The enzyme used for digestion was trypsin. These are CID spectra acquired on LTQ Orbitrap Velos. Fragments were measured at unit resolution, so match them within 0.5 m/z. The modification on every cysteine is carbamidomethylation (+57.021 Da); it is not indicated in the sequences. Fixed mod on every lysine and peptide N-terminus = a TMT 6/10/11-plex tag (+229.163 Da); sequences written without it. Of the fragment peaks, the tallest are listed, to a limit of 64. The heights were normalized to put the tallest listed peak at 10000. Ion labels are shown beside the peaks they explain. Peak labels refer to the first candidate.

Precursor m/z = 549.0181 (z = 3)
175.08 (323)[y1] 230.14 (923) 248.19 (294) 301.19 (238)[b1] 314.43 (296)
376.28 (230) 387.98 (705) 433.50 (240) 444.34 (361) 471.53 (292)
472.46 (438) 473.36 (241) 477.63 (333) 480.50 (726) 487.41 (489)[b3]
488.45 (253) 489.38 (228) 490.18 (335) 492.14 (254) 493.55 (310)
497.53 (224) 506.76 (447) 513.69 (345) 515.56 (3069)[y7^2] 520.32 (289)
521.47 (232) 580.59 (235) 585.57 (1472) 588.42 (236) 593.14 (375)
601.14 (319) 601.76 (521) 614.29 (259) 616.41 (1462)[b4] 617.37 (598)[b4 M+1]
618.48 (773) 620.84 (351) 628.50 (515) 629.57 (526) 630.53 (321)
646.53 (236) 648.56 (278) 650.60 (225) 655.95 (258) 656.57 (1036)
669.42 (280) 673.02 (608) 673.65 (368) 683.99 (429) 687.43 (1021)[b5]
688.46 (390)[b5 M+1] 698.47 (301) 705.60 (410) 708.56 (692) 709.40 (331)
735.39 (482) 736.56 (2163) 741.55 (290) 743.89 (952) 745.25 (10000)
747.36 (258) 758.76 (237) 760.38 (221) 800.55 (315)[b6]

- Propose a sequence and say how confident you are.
  * ASVEALSLLKR	0.99

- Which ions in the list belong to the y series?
  y1 and y7.

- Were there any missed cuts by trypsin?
  n = 1; after K10.